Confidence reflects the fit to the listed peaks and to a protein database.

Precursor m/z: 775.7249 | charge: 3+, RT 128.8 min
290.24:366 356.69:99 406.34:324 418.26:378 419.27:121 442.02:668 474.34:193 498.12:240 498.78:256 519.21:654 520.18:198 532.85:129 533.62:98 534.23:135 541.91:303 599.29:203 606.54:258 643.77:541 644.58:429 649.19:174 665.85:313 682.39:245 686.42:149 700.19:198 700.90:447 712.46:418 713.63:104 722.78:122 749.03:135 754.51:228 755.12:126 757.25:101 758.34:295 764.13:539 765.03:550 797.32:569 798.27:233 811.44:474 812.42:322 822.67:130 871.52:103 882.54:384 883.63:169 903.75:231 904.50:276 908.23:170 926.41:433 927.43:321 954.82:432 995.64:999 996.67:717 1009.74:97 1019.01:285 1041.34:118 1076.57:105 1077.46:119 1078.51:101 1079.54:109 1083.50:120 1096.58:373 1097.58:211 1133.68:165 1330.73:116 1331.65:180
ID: [TMT6plex]-ASPNIVAISM[Oxidation]GLEDYTQDR 99%
Elemental formula: C96[13C]4H162N25[15N]O35S
Precursor error: +0.3 ppm
Explained intensity: 65%
Bond coverage: 14 of 18
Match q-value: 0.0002
Source protein: Citrate lyase alpha chain (PAPYR_9652, A0ABQ8U7X2)
Position in protein: 838-856
Taxon: Paratrimastix pyriformis
Neutral mass: 2324.153 Da
Residues whose order the peaks leave open: A1-N4, D18-R19
Annotated peaks:
290.24 366 y2
356.69 99 ?
406.34 324 ?
418.26 378 y3
419.27 121 y3 13C
442.02 668 ?
474.34 193 ?
498.12 240 ?
498.78 256 ?
519.21 654 y4
520.18 198 y4 13C
532.85 129 b9-H2O++
533.62 98 ?
534.23 135 ?
541.91 303 b9++
599.29 203 b4
606.54 258 b10-H2O++
643.77 541 b11++
644.58 429 ?
649.19 174 ?
665.85 313 y11++
682.39 245 y5
686.42 149 ?
700.19 198 ?
700.90 447 ?
712.46 418 b5
713.63 104 b5 13C
722.78 122 y12++
749.03 135 y13-H2O++
754.51 228 ?
755.12 126 ?
757.25 101 ?
758.34 295 y13++
764.13 539 ?
765.03 550 b13++
797.32 569 y6
798.27 233 y6 13C
811.44 474 b6
812.42 322 b6 13C
822.67 130 b14++
871.52 103 ?
882.54 384 b7
883.63 169 b7 13C
903.75 231 ?
904.50 276 ?
908.23 170 ?
926.41 433 y7
927.43 321 y7 13C
954.82 432 b16++
995.64 999 b8
996.67 717 b8 13C
1009.74 97 b17-H2O++
1019.01 285 b17++
1041.34 118 ?
1076.57 105 ?
1077.46 119 ?
1078.51 101 ?
1079.54 109 ?
1083.50 120 ?
1096.58 373 y9
1097.58 211 y9 13C
1133.68 165 ?
1330.73 116 y11
1331.65 180 ?

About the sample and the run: Sample from Paratrimastix pyriformis. Conditions of this sample: material: cells; tmt channels: differential centrifugation subcellular fractions (LOPIT). Cleaved with trypsin. MS2 spectra: CID, acquired on Orbitrap Fusion. Fragments were measured at unit resolution, so match them within 0.5 m/z.